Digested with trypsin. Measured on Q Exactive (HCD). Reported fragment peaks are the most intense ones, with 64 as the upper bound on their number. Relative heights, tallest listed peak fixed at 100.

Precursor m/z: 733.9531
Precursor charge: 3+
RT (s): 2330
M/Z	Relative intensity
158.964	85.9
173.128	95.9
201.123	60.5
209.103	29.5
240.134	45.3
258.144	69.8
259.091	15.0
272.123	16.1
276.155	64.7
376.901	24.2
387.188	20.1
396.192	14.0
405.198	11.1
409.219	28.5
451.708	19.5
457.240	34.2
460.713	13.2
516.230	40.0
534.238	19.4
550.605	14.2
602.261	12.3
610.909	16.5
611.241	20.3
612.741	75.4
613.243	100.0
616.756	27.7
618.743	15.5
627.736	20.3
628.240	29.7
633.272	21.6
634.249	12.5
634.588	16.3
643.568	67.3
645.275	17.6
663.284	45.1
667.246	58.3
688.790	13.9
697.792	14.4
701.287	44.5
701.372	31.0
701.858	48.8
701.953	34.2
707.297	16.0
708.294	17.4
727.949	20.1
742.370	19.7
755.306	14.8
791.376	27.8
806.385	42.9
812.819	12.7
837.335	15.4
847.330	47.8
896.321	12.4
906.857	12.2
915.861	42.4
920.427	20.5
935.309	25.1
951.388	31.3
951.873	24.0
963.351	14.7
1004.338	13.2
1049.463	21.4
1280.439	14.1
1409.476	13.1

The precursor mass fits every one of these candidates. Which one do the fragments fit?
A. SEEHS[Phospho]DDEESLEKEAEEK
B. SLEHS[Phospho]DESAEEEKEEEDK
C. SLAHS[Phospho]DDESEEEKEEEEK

Select C (SLAHS[Phospho]DDESEEEKEEEEK). Matched b and y ions per candidate: 2 for A, 1 for B and 19 for C.

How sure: 99%
Assigned peaks: 173.128 = a2, 201.123 = b2, 209.103 = int. AH, 258.144 = y2-H2O, 259.091 = int. EE, 276.155 = y2, 387.188 = y3-H2O, 396.192 = y6^2, 405.198 = y3, 409.219 = b4, 451.708 = y7-H2O^2, 460.713 = y7^2, 516.230 = y4-H2O, 534.238 = y4, 633.272 = y10^2, 643.568 = y15^3, 645.275 = y5-H2O, 663.284 = y5, 667.246 = y16^3, 688.790 = y11-H2O^2, 697.792 = y11^2, 701.287 = prec-H3PO4^3, 708.294 = b7-H3PO4, 727.949 = prec-H2O^3, 755.306 = y12^2, 791.376 = y6, 812.819 = y13^2, 837.335 = b8-H3PO4, 847.330 = y14-H3PO4^2, 896.321 = y14^2, 915.861 = y15-H3PO4^2, 920.427 = y7, 935.309 = b8, 1004.338 = b9-H2O, 1049.463 = y8, 1280.439 = b11, 1409.476 = b12